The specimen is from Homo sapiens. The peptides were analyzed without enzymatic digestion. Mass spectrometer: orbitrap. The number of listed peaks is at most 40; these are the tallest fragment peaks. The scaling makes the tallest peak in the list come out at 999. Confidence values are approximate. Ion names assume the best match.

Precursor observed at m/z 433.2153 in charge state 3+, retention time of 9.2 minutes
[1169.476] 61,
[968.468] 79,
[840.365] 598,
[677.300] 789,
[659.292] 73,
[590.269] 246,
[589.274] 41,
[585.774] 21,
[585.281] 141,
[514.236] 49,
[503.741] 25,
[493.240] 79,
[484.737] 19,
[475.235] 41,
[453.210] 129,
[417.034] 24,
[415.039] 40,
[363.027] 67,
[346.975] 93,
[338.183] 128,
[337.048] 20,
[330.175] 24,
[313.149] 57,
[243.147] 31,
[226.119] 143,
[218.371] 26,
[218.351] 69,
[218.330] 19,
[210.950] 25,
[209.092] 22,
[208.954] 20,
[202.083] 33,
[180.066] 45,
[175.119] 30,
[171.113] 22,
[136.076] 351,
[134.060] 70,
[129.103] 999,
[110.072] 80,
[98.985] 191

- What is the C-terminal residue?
  Y = tyrosine.

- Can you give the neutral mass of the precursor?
  Subtract 1.00728 from the m/z and multiply the result by 3: 1296.624 Da.

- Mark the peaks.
  677.300 → y5
840.365 → y6
136.076 → imm(Y)
590.269 → y4
585.281 → y9++
453.210 → y3
338.183 → y2
110.072 → imm(H)
968.468 → y7
493.240 → int SNKY
659.292 → y5-H2O
313.149 → b3-NH3
202.083 → int SN
243.147 → int NK
330.175 → b3
484.737 → y7++

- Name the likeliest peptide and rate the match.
  KSNKYSHDRY (confidence 98%)

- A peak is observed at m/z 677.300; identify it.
  Ion: y5. m/z: 677.300. Corresponds to the last 5 residues (SHDRY), charge 1+.

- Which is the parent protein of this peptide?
  Zinc finger protein 106 (ZNF106, Q9H2Y7), residues 269 to 278.